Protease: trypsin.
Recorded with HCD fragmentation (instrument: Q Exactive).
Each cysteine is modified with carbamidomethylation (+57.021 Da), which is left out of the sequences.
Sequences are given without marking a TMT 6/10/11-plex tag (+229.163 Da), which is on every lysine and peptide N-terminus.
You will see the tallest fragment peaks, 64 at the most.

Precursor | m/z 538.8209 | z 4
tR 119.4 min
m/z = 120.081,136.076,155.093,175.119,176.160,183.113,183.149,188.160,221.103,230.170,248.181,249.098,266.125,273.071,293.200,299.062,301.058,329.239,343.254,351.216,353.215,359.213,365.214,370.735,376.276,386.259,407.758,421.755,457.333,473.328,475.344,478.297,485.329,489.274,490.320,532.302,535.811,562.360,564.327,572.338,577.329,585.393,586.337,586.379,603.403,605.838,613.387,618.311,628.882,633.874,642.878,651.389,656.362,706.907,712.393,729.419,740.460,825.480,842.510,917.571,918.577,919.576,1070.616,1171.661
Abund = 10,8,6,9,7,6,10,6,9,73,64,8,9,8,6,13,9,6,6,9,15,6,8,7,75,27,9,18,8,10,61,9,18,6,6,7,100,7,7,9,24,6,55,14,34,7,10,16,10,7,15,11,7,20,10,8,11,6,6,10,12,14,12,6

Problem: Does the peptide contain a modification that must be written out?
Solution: No, nothing to report.

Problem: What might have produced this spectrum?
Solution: RQSQLIDTLQHQVK
Match confidence: almost certain

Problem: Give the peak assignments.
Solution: whole tag at 230.170, int. QH at 266.125, b4^2+ at 365.214, y4^2+ at 370.735, y1 at 376.276, b5^2+ at 421.755, y2-H2O at 457.333, y2 at 475.344, b6^2+ at 478.297, b7^2+ at 535.811, b8-H2O^2+ at 577.329, y3-H2O at 585.393, b8^2+ at 586.337, y3-NH3 at 586.379, y3 at 603.403, b9-H2O^2+ at 633.874, b9^2+ at 642.878, b10^2+ at 706.907, b4-NH3 at 712.393, b4 at 729.419, y4 at 740.460, b5-NH3 at 825.480, b5 at 842.510, b7 at 1070.616, b8 at 1171.661

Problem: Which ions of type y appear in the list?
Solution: y1, y2, y3 and y4.

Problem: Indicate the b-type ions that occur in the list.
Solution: b4, b5, b6, b7, b8, b9 and b10.